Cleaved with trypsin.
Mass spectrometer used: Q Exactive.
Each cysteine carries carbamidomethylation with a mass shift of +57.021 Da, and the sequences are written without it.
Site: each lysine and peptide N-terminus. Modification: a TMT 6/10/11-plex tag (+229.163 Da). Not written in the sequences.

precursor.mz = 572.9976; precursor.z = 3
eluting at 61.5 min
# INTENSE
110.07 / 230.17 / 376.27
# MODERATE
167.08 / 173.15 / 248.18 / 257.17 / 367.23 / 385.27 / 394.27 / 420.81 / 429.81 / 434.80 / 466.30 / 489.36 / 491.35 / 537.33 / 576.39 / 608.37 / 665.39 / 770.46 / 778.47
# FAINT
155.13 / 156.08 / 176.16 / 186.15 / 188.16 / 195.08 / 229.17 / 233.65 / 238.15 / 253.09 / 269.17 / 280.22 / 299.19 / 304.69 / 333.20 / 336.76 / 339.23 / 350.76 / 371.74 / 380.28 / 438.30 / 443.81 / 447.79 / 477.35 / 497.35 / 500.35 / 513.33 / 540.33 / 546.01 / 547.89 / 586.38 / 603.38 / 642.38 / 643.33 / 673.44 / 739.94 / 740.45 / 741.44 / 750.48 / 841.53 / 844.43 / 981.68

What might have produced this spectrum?
HVAAGLVS(+79.97)PSLK 0.99

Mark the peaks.
  376.27 y1
  489.36 y2
  576.39 y3
  673.44 y4
  367.23 b1
  466.30 b2
  233.65 b2^2
  537.33 b3
  269.17 b3^2
  608.37 b4
  304.69 b4^2
  665.39 b5
  333.20 b5^2
  778.47 b6
  371.74 y5-H3PO4^2
  841.53 y6-H3PO4
  339.23 a1
  438.30 a2
  750.48 a6
  110.07 immonium H
  230.17 tag ion

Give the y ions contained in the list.
y1, y2, y3 and y4.

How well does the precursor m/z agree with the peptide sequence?
The deviation from the calculated m/z of 572.9986 is -1.8 ppm.

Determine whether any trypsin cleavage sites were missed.
No missed sites.